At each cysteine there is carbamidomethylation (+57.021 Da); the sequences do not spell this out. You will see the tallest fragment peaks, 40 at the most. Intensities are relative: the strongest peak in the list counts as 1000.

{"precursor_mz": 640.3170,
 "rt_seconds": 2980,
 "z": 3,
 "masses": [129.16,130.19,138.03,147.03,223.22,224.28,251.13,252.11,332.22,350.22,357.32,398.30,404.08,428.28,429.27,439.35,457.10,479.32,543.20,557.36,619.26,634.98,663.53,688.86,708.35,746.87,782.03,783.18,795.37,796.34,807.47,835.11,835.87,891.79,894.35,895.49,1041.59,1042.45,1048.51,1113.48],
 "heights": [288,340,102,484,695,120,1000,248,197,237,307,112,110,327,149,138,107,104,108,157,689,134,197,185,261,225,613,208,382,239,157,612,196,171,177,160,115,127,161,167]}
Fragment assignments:
y1-18: 129.16
y1: 147.03
a2: 223.22
b2: 251.13
b3-18: 332.22
b3: 350.22
y3: 357.32
y7^2: 398.30
y4: 428.28
b4: 479.32
y5: 543.20
y12^2: 663.53
b12^2: 688.86
b6: 708.35
b14^2: 782.03
y7: 795.37
y7 M+1: 796.34
b7: 807.47
y15^2: 835.11
y16^2: 891.79
y8: 894.35
y9: 1041.59
Top hit: HLVEN[Deamidated]NVAM[Oxidation]VHDDAPLK 55%; alternatively HLVENN[Deamidated]VAM[Oxidation]VHDDAPLK 45%
Same sequence; the site is what is uncertain.
From protein: Vitellogenin 2 (vtg2, Q1MTC4); Precursor neutral mass: 1917.929 Da

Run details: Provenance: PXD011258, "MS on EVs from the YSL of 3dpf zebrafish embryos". Taxon: Danio rerio. Experimental condition: material: extracellular vesicles. Digested with trypsin. Instrument = LTQ Orbitrap; fragmentation = HCD. Low-resolution MS/MS; allow 0.5 m/z on fragment masses.